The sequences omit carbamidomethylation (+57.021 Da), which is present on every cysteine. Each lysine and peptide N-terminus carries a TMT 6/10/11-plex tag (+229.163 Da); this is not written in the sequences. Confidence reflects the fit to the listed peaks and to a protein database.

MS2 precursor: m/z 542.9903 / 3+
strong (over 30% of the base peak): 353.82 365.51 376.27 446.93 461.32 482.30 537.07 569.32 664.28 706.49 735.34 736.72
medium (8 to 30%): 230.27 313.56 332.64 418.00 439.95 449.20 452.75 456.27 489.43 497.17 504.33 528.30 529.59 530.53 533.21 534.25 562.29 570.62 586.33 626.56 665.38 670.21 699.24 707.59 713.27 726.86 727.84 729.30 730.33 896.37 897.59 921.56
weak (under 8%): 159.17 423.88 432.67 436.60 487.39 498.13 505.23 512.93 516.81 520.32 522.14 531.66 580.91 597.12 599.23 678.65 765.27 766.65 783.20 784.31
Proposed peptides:
#1 ILIHWACQK (confidence 0.99)
Modifications: only the fixed ones; Error: +0.6 ppm; Explained intensity: 55%; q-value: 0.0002; Organism: Paratrimastix pyriformis; Precursor neutral mass: 1625.949 Da
Peak labels: 735.34 [y4+] | 482.30 [b6++] | 706.49 [b4+] | 664.28 [y3+] | 446.93 [b5++] | 353.82 [b4++ or y6+++] | 461.32 [y5++] | 376.27 [y1+] | 537.07 [precursor-H2O+++] | 569.32 [b3+] | 586.33 [y7++] | 504.33 [y2+] | 332.64 [y3++] | 626.56 [b8++] | 562.29 [b7++] | 456.27 [b2+] | 665.38 [y3+ 13C] | 529.59 [y6++] | 707.59 [b4+ 13C] | 921.56 [y5+] | 159.17 [Imm-W] | 505.23 [y2+ 13C]

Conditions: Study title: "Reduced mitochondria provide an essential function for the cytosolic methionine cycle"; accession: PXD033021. The sample was taken from Paratrimastix pyriformis. Sample conditions: material: cells; tmt channels: differential centrifugation subcellular fractions (LOPIT). Enzyme: trypsin. Acquired on Orbitrap Fusion with CID. Fragment m/z values are accurate only to about 0.5.